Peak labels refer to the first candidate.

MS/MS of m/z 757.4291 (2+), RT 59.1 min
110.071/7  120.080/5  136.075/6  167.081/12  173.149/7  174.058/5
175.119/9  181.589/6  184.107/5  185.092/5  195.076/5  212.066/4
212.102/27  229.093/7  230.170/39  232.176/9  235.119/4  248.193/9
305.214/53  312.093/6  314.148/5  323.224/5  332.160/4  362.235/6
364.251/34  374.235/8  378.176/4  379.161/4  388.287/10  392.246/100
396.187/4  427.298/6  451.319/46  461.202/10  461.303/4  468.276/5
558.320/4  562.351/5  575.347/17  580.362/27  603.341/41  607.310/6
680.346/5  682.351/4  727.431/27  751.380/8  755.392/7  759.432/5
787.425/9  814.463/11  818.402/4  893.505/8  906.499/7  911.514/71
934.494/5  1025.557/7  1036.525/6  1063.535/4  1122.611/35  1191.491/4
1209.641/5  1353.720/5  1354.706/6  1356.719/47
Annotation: 451.319 y1 +K[+304.2071], 580.362 y2 +E, 727.431 y3 +F, 814.463 y4 +S, 911.514 y5 +P, 1025.557 y6 +N, 1122.611 y7 +P, 392.246 b1 +[+304.2071]-S, 603.341 b3 +PN, 787.425 b5 +PS, 934.494 b6 +F, 1063.535 b7 +E, 562.351 y2-H2O, 893.505 y5-H2O, 364.251 a1, 461.303 a2, 575.347 a3, 759.432 a5, 906.499 a6, 167.081 int(PS-H2O), 184.107 int(PN-CO), 185.092 int(PS), 212.102 int(PN), 314.148 int(PSF-H2O), 332.160 int(PSF), 396.187 int(PNPS), 461.202 int(PSFE), 120.080 immonium F, 305.214 tag ion
Candidate peptides:
  [+304.2071]-SPNPSFEK[+304.2071] (99%)
Mods: a TMTpro tag on the N-terminus and a TMTpro tag on K8 | Theoretical neutral mass: 1512.8433 Da | Precursor error: +0.2 ppm | Intensity explained: 68% | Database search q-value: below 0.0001 | From protein: ATP-dependent RNA helicase DHX29 (Dhx29, Q6PGC1) | Protein positions: 392-399 | Precursor neutral mass: 1512.844 Da | Order not shown by the fragments: none

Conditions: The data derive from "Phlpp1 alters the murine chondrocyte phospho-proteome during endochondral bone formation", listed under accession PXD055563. The sample was taken from Mus musculus. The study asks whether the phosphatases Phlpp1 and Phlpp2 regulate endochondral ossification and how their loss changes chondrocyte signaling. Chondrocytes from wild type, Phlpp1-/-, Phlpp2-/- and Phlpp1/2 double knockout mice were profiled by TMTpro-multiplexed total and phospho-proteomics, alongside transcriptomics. Sample conditions: material: chondrocytes; extract: total protein (unenriched); fraction: 05. Enzymatic digestion was performed using trypsin. Data were collected on Orbitrap Fusion Lumos.